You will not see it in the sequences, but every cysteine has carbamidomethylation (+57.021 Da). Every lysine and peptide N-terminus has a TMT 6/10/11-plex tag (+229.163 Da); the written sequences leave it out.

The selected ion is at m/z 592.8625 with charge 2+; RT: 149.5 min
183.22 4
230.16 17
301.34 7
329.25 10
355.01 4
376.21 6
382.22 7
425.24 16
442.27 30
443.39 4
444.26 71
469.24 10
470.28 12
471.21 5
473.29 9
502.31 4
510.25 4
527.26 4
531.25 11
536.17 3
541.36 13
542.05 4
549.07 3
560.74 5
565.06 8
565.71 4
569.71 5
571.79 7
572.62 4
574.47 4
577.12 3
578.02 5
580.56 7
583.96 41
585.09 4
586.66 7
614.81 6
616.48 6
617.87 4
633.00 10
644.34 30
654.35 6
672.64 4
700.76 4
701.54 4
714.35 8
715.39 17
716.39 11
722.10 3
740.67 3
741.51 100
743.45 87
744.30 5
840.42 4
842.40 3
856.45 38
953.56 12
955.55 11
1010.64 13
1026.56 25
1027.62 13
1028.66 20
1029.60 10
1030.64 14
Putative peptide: VDSLVPIGR
Confidence: 99%
Formula: C50[13C]4H94N13[15N]O15
Calculated monoisotopic mass: 1183.7128 Da
Error: -2.0 ppm
Backbone bonds with an ion: 8 of 8
Cleavage: one end was not made by the enzyme
Order taken from the database: none
Marked peaks: 442.27 (y4); 541.36 (y5); 654.35 (y6); 741.51 (y7); 856.45 (y8); 329.25 (b1); 444.26 (b2); 531.25 (b3); 644.34 (b4); 743.45 (b5); 840.42 (b6); 953.56 (b7); 1010.64 (b8); 425.24 (y4-NH3); 301.34 (a1); 583.96 (precursor-H2O²⁺); 443.39 (y4+i); 744.30 (b5+i)

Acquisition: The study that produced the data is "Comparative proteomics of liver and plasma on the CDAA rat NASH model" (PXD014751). The sample originates from Rattus norvegicus. Protein cleavage by trypsin. Instrument used: Orbitrap Fusion Lumos. Fragmentation used: CID. MS2 resolution: low (0.5 m/z tolerance).